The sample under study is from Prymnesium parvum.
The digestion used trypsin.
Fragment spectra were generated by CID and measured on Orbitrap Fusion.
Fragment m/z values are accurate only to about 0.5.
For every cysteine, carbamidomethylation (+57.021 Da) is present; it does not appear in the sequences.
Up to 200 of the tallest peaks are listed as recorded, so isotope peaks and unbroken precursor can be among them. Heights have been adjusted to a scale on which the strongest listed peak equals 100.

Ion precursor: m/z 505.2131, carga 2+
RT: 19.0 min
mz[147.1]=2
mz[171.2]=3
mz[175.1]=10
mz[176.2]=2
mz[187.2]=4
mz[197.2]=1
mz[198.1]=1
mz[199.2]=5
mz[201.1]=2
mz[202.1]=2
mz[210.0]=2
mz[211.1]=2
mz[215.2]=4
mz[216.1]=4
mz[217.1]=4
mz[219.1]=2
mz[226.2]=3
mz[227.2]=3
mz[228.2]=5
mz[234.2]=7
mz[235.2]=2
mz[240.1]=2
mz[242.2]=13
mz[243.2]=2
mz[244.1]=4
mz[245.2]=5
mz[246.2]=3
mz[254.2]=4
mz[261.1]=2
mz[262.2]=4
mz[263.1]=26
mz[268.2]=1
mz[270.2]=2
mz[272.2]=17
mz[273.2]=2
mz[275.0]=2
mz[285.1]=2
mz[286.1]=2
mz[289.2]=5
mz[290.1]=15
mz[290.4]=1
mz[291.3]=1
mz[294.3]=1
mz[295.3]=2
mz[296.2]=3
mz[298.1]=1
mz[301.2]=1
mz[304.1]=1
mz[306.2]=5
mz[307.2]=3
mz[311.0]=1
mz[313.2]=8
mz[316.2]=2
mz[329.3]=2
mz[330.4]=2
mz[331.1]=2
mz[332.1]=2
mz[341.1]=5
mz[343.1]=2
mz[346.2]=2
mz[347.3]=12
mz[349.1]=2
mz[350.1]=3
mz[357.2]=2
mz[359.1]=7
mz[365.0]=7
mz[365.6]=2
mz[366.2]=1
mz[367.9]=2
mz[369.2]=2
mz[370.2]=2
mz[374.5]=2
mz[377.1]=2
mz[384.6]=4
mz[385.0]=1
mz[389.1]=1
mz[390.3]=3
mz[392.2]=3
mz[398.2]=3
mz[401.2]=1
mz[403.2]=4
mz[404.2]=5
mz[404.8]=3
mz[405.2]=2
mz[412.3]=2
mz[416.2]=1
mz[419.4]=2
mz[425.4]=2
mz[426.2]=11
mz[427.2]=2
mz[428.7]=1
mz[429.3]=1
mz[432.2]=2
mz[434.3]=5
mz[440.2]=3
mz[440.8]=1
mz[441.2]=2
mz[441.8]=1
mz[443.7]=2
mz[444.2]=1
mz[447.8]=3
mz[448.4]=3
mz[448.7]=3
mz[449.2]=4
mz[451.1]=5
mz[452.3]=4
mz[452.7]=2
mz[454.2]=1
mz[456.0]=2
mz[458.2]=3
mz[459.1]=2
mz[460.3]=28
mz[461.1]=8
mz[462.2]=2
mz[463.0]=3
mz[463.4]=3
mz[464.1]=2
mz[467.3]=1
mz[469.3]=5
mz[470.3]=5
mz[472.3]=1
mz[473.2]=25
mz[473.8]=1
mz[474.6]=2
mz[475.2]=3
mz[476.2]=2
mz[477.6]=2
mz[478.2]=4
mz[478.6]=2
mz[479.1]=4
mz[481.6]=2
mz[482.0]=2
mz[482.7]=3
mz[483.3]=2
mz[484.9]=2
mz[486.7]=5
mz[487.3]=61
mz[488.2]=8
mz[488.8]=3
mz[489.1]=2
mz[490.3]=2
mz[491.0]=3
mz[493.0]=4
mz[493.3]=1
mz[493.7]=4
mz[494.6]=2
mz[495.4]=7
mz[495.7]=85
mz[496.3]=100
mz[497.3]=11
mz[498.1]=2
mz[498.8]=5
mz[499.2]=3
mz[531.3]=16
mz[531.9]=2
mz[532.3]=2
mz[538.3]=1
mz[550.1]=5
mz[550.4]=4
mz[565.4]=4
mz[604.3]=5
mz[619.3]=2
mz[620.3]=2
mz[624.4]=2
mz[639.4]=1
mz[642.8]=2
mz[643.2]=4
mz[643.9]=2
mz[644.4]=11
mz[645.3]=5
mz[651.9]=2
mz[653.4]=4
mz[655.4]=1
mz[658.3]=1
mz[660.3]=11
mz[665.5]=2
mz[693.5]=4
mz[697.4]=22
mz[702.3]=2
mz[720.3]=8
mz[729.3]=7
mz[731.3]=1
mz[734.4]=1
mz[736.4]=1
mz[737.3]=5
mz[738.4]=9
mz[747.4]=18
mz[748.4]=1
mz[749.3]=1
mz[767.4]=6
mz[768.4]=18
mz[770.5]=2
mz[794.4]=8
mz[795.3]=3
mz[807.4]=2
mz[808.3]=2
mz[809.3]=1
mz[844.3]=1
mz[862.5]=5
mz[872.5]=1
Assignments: 175.1 = y1 | 290.1 = y2 | 403.2 = y3 | 460.3 = y4 | 531.3 = y5 | 660.3 = y6 | 747.4 = y7 | 862.5 = y8 | 263.1 = b2 | 350.1 = b3 | 720.3 = b7 | 272.2 = y2-18 | 729.3 = y7-18 | 245.2 = b2-18 | 702.3 = b7-18 | 496.3 = prec-18^2+ | 748.4 = y7 isotope
Likeliest peptide: M(ox)DSEAGLDR, 99%
Modified residues: oxidation on M1
Molecular formula: C38H64N12O18S
Monoisotopic mass: 1008.4182 Da
Explained intensity: 27%
From protein: K Homology domain-containing protein (AB1Y20_014588, A0AB34IB10)
Protein positions: 138-146